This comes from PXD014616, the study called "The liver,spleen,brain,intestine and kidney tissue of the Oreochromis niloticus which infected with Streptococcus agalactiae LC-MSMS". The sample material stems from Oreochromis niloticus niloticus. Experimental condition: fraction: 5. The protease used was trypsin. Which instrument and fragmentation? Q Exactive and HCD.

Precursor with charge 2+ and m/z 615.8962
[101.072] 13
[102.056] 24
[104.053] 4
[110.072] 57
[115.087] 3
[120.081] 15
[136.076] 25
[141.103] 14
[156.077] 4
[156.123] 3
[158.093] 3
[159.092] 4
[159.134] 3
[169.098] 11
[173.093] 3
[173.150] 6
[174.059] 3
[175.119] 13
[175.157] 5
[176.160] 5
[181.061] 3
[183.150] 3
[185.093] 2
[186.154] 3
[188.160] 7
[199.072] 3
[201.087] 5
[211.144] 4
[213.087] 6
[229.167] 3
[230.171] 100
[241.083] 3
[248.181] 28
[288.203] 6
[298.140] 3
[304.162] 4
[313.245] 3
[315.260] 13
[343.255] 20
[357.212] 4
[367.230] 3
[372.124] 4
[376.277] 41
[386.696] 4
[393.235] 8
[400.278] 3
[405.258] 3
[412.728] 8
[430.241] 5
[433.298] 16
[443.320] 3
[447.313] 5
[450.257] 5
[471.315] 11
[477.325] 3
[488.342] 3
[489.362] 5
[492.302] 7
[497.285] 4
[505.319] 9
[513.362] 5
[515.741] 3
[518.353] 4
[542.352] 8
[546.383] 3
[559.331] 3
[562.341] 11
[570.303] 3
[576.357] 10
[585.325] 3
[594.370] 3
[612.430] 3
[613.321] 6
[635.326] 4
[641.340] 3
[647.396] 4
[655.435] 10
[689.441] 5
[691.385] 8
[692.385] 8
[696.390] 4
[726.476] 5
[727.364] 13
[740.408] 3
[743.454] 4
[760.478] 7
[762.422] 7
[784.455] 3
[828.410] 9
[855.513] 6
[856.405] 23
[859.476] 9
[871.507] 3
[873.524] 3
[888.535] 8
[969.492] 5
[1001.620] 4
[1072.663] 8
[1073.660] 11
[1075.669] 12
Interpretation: (+229.16)-LQALAEK(+229.16) (50%); else (+229.16)-LQAIAEK(+229.16) (50%)
I/L variants: identical fragment masses.
Measured neutral mass: 1229.778 Da
Fragment annotation, taking the likeliest candidate:
ion	m/z
immonium Q	101.072
immonium E	102.056
tag ion	230.171
a1	315.260
b1	343.255
y1	376.277
a2	443.320
b2	471.315
y2	505.319
b3	542.352
y3-NH3	559.331
y3	576.357
b4	655.435
y4	689.441
b5	726.476
y5-NH3	743.454
y5	760.478
b6	855.513
y6-NH3	871.507
y6	888.535